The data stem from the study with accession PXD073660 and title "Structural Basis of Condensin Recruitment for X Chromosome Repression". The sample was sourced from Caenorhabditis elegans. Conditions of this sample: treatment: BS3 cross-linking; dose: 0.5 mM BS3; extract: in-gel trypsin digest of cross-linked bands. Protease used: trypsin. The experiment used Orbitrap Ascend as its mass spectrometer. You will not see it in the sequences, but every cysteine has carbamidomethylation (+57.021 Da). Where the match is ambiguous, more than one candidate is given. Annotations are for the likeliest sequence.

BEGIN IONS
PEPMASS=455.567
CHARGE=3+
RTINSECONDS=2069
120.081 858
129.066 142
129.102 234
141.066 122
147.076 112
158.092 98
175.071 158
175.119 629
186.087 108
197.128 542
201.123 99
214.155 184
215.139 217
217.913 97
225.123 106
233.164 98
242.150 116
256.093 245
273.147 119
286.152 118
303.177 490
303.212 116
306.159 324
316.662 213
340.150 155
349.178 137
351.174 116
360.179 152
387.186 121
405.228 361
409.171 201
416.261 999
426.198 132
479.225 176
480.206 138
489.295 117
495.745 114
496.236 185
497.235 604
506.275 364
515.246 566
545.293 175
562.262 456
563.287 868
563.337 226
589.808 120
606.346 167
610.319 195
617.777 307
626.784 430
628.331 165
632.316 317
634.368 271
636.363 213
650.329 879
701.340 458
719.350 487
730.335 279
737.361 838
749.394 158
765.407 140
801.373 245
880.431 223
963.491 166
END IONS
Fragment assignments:
* 175.119 = y1 +R
* 306.159 = y2 +M
* 405.228 = y3 +V
* 506.275 = y4 +T
* 650.329 = y6 +SG
* 737.361 = y7 +S
* 242.150 = b2 +QI
* 515.246 = b5 +DSA
* 628.331 = b6 +L
* 158.092 = y1-NH3
* 273.147 = y5-H2O^2
* 632.316 = y6-H2O
* 316.662 = y6-H2O^2
* 719.350 = y7-H2O
* 360.179 = y7-H2O^2
* 225.123 = b2-NH3
* 340.150 = b3-NH3
* 426.198 = b4-H2O
* 497.235 = b5-H2O
* 610.319 = b6-H2O
* 214.155 = a2
* 147.076 = internal SS-CO
* 175.071 = internal SS
* 201.123 = internal LS
* 387.186 = internal IDSA
ID: QIDSALSSGTVMR - almost certain, 99%
Modifications: none; Monoisotopic mass: 1363.6766 Da; Intensity explained: 42%; Backbone bonds with an ion: 8 of 12; Protein: Condensin complex subunit dpy-26 (dpy-26, G5EGE9); Organism: Caenorhabditis elegans; Neutral mass: 1363.679 Da
Probable second peptide in the scan: ANSKDVDAFLQR, charge 3, m/z 455.24; its peaks: b2 186.087, y2 303.177, y3 416.261, y5 634.368, b7 730.335, y6 749.394, b8 801.373, y8 963.491